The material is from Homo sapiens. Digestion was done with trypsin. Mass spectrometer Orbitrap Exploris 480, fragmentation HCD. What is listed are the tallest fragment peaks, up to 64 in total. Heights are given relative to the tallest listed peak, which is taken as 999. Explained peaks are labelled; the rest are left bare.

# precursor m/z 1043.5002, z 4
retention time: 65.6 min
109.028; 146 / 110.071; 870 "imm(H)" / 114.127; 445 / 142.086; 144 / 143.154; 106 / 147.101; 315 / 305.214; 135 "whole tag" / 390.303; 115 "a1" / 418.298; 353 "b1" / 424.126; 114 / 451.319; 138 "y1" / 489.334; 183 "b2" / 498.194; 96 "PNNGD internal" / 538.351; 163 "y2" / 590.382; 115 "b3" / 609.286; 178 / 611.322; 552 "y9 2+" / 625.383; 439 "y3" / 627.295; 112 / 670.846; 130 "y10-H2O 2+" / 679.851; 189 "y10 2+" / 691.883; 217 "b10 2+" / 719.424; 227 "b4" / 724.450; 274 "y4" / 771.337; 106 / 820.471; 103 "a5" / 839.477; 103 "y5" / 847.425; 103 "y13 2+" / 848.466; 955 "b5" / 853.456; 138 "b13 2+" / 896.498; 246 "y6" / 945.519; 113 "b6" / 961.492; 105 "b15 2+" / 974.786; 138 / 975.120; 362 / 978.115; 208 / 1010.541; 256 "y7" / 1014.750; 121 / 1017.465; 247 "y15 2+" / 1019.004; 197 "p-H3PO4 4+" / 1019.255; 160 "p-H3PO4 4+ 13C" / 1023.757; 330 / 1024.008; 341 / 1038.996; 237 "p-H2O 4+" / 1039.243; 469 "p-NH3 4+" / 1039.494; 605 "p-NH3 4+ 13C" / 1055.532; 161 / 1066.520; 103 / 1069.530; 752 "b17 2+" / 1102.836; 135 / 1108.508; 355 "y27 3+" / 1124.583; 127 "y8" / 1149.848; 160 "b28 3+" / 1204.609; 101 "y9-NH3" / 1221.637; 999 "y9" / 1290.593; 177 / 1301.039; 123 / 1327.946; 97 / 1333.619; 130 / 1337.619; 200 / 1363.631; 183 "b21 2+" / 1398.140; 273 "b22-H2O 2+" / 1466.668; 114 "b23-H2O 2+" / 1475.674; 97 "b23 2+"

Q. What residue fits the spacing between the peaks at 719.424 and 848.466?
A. The interval measures 129.042 and matches glutamate (E), residue mass 129.043.

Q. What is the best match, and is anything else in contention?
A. [+304.2071]-LATEEPPPRSPPESESEPY[+79.9663]TFSHPNNGDVSSK[+304.2071]
How sure: 0.98

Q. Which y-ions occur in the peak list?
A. y1, y2, y3, y4, y5, y6, y7, y8, y9, y10, y13, y15 and y27.